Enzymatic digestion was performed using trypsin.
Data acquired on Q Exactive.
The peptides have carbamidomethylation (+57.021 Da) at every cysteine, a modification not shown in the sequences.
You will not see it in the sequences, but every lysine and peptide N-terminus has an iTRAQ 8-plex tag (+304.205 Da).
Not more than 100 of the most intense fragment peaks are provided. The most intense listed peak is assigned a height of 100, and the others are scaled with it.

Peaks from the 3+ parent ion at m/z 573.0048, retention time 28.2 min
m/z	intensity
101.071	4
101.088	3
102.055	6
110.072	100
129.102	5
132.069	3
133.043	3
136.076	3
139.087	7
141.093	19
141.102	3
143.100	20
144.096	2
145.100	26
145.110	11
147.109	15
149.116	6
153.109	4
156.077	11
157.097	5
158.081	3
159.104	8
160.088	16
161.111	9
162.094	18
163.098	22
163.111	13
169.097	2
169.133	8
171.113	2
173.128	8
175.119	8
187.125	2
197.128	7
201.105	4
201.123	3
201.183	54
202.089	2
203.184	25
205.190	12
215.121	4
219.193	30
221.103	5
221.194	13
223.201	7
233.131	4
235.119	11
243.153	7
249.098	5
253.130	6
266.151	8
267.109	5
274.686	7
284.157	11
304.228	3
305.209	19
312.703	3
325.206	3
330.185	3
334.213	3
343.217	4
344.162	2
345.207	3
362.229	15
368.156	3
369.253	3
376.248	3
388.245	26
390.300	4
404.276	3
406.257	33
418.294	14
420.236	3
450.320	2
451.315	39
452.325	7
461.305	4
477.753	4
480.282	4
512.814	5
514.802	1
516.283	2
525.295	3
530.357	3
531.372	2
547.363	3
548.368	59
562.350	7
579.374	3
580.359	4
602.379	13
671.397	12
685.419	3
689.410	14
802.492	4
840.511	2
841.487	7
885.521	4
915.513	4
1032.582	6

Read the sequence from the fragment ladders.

Charge 3+ and m/z 573.0048 put the neutral mass of the precursor at 1715.993 Da.

y ladder (C-terminus first), start = water + proton (19.018):
y1 451.315: +432.297 = K(+304.21)
y2 548.368: +97.053 = P
y3 685.419: +137.051 = H
y5 915.513: +230.094 = a mass that would fit E + T, or M + V
Delta (MH+ - last y): 801.49 = unidentified residues

b series, N-terminal residue first, counted from a proton (1.007):
b1 406.257: +405.250 = T with the terminal +304.21
b3 602.379: +196.122 = a mass that would fit P + V
b4 689.410: +87.031 = S
b5 802.492: +113.082 = L/I
b7 1032.582: +230.090 = a mass that would fit E + T, or M + V
Delta mass, final b ion to full peptide (MH+ minus water): 666.41 = unidentified residues

These steps get as far as T[gap 196.122]SL[gap 230.090]HPK, leaving the gaps open. I and L are not distinguished.

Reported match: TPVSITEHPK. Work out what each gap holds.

PV accounts for the 196.122 gap (calc. 196.121).
TE accounts for the 230.090 gap (calc. 230.090).
Total: 1716.003 Da calculated, 1715.993 Da from the precursor.

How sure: 99%
Fragment annotation:
ion	m/z
immonium E	102.06
immonium H	110.07
int(PVS-H2O)	266.15
y2^2	274.69
int(PVS)	284.16
intact tag	305.21
y3^2	343.22
int(TEH)	368.16
b1	406.26
y1	451.32
y6^2	514.80
y2-H2O	530.36
y2	548.37
b3	602.38
b4-H2O	671.40
y3	685.42
b4	689.41
b5	802.49
b6-H2O	885.52
y5	915.51
b7	1032.58